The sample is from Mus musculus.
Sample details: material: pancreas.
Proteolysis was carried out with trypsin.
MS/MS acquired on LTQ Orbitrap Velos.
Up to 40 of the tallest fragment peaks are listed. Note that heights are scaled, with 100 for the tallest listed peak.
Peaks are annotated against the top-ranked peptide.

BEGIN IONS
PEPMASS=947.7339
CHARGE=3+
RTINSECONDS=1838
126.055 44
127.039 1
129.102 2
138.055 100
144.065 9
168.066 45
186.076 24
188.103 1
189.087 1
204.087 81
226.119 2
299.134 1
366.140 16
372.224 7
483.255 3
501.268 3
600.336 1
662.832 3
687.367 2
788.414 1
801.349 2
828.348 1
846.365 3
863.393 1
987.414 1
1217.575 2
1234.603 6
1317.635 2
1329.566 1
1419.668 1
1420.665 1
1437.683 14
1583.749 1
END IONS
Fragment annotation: 372.224 -> y3; 501.268 -> y4; 600.336 -> y5; 687.367 -> y6; 788.414 -> y7; 863.393 -> b8; 129.102 -> y1-H2O; 483.255 -> y4-H2O; 846.365 -> b8-NH3; 138.055 -> HexNAc fragment; 144.065 -> HexNAc fragment; 168.066 -> HexNAc-2H2O; 186.076 -> HexNAc-H2O; 204.087 -> HexNAc; 366.140 -> HexHexNAc; 1234.603 -> Y0; 1437.683 -> Y1; 1583.749 -> Y1+Fuc; 189.087 -> TS internal; 226.119 -> PQ internal
Suggested sequence: FANNTSVEPQK with an N-glycan of composition HexNAc4Hex4Fuc1 (+1606.587 Da) (unlocalised)
Confidence in the match: 90%
Precursor neutral mass: 2840.180 Da